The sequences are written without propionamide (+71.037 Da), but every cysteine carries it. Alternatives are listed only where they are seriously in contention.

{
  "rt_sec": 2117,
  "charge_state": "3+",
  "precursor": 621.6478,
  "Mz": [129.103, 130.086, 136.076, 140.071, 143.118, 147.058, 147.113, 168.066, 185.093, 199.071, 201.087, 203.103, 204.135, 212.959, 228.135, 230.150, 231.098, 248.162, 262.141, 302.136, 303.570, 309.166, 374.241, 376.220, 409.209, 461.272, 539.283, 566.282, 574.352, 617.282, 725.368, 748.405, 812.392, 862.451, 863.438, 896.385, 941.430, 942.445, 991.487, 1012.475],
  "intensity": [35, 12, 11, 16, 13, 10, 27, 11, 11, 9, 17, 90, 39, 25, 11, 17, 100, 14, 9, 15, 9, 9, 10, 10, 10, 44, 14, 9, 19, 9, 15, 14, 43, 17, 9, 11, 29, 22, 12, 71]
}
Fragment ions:
y(1) +K: 147.11
y(2) +G: 204.14
y(4) +AV: 374.24
y(5) +S: 461.27
y(6) +I: 574.35
y(7) +C: 748.41
y(8) +N: 862.45
y(9) +E: 991.49
b(2) +TK: 230.15
y(1)-H2O: 129.10
y(1)-NH3: 130.09
int AVG: 228.14
Sequence: TKENINATENCISAVGK
Certainty: 0.99
Mass error: +0.6 ppm; Intensity explained: 29%; Backbone bonds with an ion: 9 of 16; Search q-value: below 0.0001; Protein: Importin 5 (IPO5, A0ABI0P597)
Further peaks fit a co-eluting peptide: TEAESWYQTK (2+), giving b(2) 231.10, y(2) 248.16, b(3) 302.14, y(3) 376.22, y(4) 539.28, y(6) 812.39, y(8) 1012.48

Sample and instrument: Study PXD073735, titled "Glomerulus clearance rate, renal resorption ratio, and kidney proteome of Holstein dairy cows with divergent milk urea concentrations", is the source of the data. The biological source of the sample is Bos taurus. The sample: strain: German Holstein; material: kidney cortex and medulla; medium: total mixed ration, 15% crude protein. Protein cleavage by trypsin. The experiment used Q Exactive HF as its mass spectrometer.